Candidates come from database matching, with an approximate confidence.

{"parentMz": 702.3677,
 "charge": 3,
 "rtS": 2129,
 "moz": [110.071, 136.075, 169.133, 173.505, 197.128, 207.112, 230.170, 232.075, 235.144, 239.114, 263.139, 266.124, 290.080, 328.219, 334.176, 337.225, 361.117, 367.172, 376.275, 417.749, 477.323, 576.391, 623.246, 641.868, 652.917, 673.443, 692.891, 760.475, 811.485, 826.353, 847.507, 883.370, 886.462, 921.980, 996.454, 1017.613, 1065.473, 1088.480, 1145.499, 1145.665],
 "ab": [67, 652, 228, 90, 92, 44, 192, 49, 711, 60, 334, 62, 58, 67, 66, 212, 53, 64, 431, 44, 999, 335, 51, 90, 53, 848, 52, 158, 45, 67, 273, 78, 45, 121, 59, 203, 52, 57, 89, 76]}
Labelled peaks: y1+ at 376.275, y2+ at 477.323, y3+ at 576.391, y4+ at 673.443, y4++ at 337.225, y5+ at 760.475, y6+ at 847.507, y8+ at 1017.613, y9+ at 1145.665, y10++ at 641.868, y14++ at 886.462, y15++ at 921.980, b2+ at 263.139, b3+ at 334.176, b5+ at 623.246, b9+ at 1088.480, b10+ at 1145.499, y4-H2O++ at 328.219, a2+ at 235.144, internal PV-CO at 169.133, internal PV at 197.128, internal AC[Carbamidomethyl] at 232.075, internal TH at 239.114, internal HQ at 266.124, internal C[Carbamidomethyl]E at 290.080, internal AC[Carbamidomethyl]E at 361.117, internal THQ at 367.172, immonium H at 110.071, immonium Y at 136.075, tag ion at 230.170
Putative IDs:
#1 VYAC[Carbamidomethyl]EVTHQGLSSPVTK[TMT6plex] (secure)
Molecular formula: C89[13C]4H150N23[15N]O29S
Theoretical neutral mass: 2104.0826 Da
Precursor error: -0.6 ppm
Matched intensity: 92%
Cleavages seen: 13 of 16
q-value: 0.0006
Residues whose order the peaks leave open: V1-Y2, C4-E5, V6-T7

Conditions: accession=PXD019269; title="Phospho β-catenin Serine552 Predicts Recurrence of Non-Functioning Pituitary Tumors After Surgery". Source species: Homo sapiens. The sample: material: pituitary tumour tissue; clinical group: non-functioning pituitary tumour; extract: TiO2 phosphopeptide enrichment; tmt channels: non-invasive/non-recurrent (126), invasive (127, 129), recurrent (130); fraction: bRPLC fraction 2. The enzyme used for digestion was trypsin. Instrument = LTQ Orbitrap; fragmentation = HCD.